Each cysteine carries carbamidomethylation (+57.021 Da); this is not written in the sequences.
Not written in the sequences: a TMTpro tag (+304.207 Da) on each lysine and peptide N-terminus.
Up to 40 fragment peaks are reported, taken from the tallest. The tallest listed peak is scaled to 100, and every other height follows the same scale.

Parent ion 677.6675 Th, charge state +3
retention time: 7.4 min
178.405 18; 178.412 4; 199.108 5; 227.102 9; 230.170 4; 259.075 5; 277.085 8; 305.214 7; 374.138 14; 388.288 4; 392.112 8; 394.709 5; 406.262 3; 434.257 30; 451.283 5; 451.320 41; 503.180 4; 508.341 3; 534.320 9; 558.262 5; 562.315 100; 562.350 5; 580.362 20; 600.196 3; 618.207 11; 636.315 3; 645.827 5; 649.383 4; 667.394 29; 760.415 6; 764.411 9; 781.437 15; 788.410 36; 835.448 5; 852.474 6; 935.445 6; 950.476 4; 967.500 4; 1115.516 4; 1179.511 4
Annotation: 451.320: y1 +K | 580.362: y2 +E | 667.394: y3 +S | 781.437: y4 +N | 852.474: y5 +A | 967.500: y6 +D | 434.257: b1 +E | 562.315: b2 +Q | 788.410: b4 +PE | 935.445: b5 +M(+15.99) | 1179.511: b7 +ED | 562.350: y2-18 | 649.383: y3-18 | 764.411: y4-17 | 835.448: y5-17 | 950.476: y6-17 | 1115.516: b7-64 | 406.262: a1 | 534.320: a2 | 760.415: a4 | 199.108: int PE-28 | 227.102: int PE | 259.075: int EM(+15.99)-18 | 277.085: int EM(+15.99) | 374.138: int PEM(+15.99) | 392.112: int M(+15.99)ED | 503.180: int PEM(+15.99)E | 618.207: int PEM(+15.99)ED | 305.214: intact tag
Top candidate: EQPEM(+15.99)EDANSEK
Match probability: 0.99
Modified residues: oxidation on M5
Precursor error: +2.3 ppm
Explained intensity: 87%
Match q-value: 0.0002
From protein: Serine/threonine-protein kinase PRP4 homolog (PRP4K, Q13523)
Position in protein: 11-22
Protein's organism: Homo sapiens
Measured neutral mass: 2029.981 Da
Order not fixed by the main ion series: P3-E4

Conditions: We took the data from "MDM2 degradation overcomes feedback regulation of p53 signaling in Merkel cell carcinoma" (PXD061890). The analysed material came from Homo sapiens. Digestion: trypsin. The measurements used Orbitrap Fusion Lumos as the mass spectrometer and HCD for fragmentation.